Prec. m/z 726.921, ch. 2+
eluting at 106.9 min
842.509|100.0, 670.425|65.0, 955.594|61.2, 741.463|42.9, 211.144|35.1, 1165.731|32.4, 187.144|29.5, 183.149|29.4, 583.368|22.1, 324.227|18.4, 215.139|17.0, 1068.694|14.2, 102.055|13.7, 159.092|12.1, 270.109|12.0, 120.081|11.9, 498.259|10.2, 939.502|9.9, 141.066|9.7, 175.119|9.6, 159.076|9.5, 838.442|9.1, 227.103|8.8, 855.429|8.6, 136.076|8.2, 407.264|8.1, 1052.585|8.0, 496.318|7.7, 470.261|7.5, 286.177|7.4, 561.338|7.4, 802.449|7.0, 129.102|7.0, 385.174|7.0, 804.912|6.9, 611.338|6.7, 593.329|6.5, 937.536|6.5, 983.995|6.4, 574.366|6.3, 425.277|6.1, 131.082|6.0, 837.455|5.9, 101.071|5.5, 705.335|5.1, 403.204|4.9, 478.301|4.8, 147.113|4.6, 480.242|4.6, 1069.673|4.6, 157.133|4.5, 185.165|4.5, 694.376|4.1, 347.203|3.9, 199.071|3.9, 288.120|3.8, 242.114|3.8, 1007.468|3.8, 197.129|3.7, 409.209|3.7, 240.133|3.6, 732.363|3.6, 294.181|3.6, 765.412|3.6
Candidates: {"ASEPLLTAPLLTAR": "99%"}
Mods: none
Elemental formula: C65H113N17O20
Bonds covered: 9 of 13
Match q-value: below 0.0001
Protein match: ATP-binding component of ABC transporter (RL0491, Q1MM18)
Residues: 2-15
Taxon: Rhizobium johnstonii
Observed mass: 1451.827 Da
Interpreted peaks:
842.509|100.0 y8+, 670.425|65.0 y6+, 955.594|61.2 y9+, 741.463|42.9 y7+, 211.144|35.1 internal-PL, 1165.731|32.4 y11+, 187.144|29.5 internal-LT-CO, 183.149|29.4 internal-PL-CO, 583.368|22.1 y11++, 324.227|18.4 internal-PLL, 215.139|17.0 internal-LT, 1068.694|14.2 unknown, 102.055|13.7 imm E, 159.092|12.1 unknown, 270.109|12.0 b3-H2O+, 120.081|11.9 unknown, 498.259|10.2 b5+, 939.502|9.9 unknown, 141.066|9.7 b2-H2O+, 175.119|9.6 y1+, 159.076|9.5 b2+, 838.442|9.1 unknown, 227.103|8.8 internal-EP, 855.429|8.6 unknown, 136.076|8.2 unknown, 407.264|8.1 unknown, 1052.585|8.0 unknown, 496.318|7.7 unknown, 470.261|7.5 a5+, 286.177|7.4 internal-LTA, 561.338|7.4 unknown, 802.449|7.0 unknown, 129.102|7.0 unknown, 385.174|7.0 b4+, 804.912|6.9 unknown, 611.338|6.7 b6+, 593.329|6.5 b6-H2O+, 937.536|6.5 unknown, 983.995|6.4 unknown, 574.366|6.3 y11-H2O++, 425.277|6.1 internal-PLLT, 131.082|6.0 a2+, 837.455|5.9 unknown, 101.071|5.5 unknown, 705.335|5.1 unknown, 403.204|4.9 unknown, 478.301|4.8 y9++, 147.113|4.6 unknown, 480.242|4.6 b5-H2O+, 1069.673|4.6 unknown, 157.133|4.5 unknown, 185.165|4.5 unknown, 694.376|4.1 b7-H2O+, 347.203|3.9 y3+, 199.071|3.9 unknown, 288.120|3.8 b3+, 242.114|3.8 unknown, 1007.468|3.8 unknown, 197.129|3.7 internal-LT-H2O, 409.209|3.7 unknown, 240.133|3.6 unknown, 732.363|3.6 unknown, 294.181|3.6 unknown, 765.412|3.6 b8-H2O+

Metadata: Protease used: trypsin. MS instrument: Orbitrap Exploris 480 | fragmentation: HCD.